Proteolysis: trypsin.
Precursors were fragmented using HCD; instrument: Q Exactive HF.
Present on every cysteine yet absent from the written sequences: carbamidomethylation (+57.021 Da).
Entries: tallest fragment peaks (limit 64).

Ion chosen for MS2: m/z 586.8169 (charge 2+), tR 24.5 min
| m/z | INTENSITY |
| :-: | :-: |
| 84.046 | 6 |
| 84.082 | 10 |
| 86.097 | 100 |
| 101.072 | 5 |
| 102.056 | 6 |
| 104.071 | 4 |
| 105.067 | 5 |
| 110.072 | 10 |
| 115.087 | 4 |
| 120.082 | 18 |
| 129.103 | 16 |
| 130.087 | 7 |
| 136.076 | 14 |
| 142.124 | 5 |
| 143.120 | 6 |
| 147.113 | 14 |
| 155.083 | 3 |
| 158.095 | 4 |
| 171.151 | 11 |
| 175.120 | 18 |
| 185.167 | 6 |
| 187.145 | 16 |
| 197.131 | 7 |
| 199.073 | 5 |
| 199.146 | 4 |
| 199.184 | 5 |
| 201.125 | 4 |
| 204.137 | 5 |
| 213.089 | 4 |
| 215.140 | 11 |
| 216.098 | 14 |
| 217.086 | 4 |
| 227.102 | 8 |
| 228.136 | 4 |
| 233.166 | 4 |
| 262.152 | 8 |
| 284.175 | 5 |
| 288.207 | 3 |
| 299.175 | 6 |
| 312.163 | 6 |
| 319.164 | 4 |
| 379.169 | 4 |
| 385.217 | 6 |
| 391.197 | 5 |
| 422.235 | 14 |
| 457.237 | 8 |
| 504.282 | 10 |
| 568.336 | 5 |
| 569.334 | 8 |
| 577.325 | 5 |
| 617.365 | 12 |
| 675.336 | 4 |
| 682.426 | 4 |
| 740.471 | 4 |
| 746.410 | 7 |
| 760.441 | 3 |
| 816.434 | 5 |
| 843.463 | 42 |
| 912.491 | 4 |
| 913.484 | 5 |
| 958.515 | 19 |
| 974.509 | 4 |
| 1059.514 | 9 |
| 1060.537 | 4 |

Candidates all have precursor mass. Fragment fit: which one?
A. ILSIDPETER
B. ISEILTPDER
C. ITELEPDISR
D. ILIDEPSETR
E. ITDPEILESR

Choice E, ITDPEILESR.

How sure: 0.99
Fragment matches: 86.097 imm L/I, 843.463 y7, 175.120 y1, 187.145 a2, 422.235 y7++, 617.365 y5, 215.140 b2, 504.282 y4, 262.152 y2, 746.410 y6, 197.131 b2-H2O, 84.046 imm E-H2O, 102.056 imm E, 391.197 y3, 158.095 y1-NH3, 213.089 DP internal